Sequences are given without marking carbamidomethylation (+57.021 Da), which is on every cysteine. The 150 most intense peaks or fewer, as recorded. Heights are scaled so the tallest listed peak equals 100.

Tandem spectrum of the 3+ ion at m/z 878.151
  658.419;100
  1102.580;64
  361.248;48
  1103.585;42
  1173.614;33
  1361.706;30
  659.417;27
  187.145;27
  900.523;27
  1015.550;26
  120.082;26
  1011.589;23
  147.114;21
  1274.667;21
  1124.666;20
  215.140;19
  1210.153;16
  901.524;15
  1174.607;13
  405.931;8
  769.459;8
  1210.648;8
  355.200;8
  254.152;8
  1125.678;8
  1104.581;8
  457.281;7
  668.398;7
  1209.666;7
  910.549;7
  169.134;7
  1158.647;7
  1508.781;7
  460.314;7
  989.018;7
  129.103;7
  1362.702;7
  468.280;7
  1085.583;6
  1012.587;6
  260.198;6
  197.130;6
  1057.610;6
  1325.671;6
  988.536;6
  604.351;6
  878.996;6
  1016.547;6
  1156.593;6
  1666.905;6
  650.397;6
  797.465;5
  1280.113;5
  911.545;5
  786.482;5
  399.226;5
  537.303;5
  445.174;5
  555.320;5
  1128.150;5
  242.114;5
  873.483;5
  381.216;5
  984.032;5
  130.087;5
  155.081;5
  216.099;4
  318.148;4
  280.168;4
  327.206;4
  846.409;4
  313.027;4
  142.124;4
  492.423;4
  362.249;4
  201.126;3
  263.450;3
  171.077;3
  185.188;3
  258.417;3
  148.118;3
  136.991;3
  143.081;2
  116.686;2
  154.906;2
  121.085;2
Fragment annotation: y1 +K 147.114, y2 +I 260.198, y3 +T 361.248, y4 +V 460.314, y6 +PT 658.419, y7 +Q 786.482, y8 +N 900.523, y9 +D 1015.550, y10 +S 1102.580, y11 +A 1173.614, y12 +T 1274.667, y13 +S 1361.706, y14 +F 1508.781, b2 +TV 201.126, b6 668.398, b9 +KSQ 1011.589, b10 +I 1124.666, y1-H2O 129.103, y1-NH3 130.087, y7-NH3 769.459, y11-NH3 1156.593, b6-H2O 650.397, VP-CO internal 169.134, TI-CO internal 187.145, VP internal 197.130, TI internal 215.140, SQ internal 216.099, PTVT internal 399.226, SDNQ internal 445.174, KSQI internal 457.281, imm(F) 120.082, imm(F) isotope 121.085, y1 isotope 148.118, y3 isotope 362.249, y6 isotope 659.417, y8 isotope 901.524, b9 isotope 1012.587, y9 isotope 1016.547, y10 isotope 1103.585, y10 2nd isotope 1104.581, b10 isotope 1125.678, y13 isotope 1362.702
Proposed peptides:
1. TVVPTK[Acetyl]KSQIFSTASDNQPTVTIK | 80%
2. [Acetyl]-TVVPTKKSQIFSTASDNQPTVTIK | 15%
3. TVVPTKK[Acetyl]SQIFSTASDNQPTVTIK | 5%
Protein: Endoplasmic reticulum chaperone BiP (HSPA5, P11021) | Residues: 441-464

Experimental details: Source species: Homo sapiens. Which fragmentation method? HCD.